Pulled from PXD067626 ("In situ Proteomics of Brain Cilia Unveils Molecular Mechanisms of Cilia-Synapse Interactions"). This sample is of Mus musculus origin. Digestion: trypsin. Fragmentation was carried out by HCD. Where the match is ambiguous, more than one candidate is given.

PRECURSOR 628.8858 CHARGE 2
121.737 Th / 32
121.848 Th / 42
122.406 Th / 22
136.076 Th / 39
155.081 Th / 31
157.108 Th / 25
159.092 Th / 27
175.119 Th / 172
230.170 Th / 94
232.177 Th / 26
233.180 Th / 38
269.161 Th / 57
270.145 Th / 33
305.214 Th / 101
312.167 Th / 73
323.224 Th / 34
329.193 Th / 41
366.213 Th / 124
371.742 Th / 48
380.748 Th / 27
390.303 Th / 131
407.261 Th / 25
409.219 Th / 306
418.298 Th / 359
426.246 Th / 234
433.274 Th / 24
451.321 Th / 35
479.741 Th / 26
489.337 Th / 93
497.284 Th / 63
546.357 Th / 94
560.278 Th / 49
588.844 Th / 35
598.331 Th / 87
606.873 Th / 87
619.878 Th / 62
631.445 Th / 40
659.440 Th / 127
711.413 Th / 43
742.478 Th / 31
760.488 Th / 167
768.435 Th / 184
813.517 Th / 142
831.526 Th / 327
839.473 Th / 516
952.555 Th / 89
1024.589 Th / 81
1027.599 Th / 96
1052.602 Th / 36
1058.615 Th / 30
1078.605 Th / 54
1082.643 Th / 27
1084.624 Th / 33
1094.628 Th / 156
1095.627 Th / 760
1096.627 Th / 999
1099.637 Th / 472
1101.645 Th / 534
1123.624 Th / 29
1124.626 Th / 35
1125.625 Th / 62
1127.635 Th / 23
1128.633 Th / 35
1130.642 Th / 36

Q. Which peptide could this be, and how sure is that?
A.
1) (tmtpro)-IAGITAPPGR	99%

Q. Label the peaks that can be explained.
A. int. PG at 155.08 | y1-H2O at 157.11 | y1 at 175.12 | int. TAP at 270.15 | whole tag at 305.21 | y3-NH3 at 312.17 | y3 at 329.19 | a1 at 390.30 | y4-NH3 at 409.22 | b1 at 418.30 | y4 at 426.25 | b2 at 489.34 | y5 at 497.28 | b3 at 546.36 | y6 at 598.33 | parent-H2O++ at 619.88 | a4 at 631.45 | b4 at 659.44 | y7 at 711.41 | b5-H2O at 742.48 | b5 at 760.49 | y8 at 768.44 | b6-H2O at 813.52 | b6 at 831.53 | y9 at 839.47 | b9 at 1082.64

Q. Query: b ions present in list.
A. b1, b2, b3, b4, b5, b6 and b9.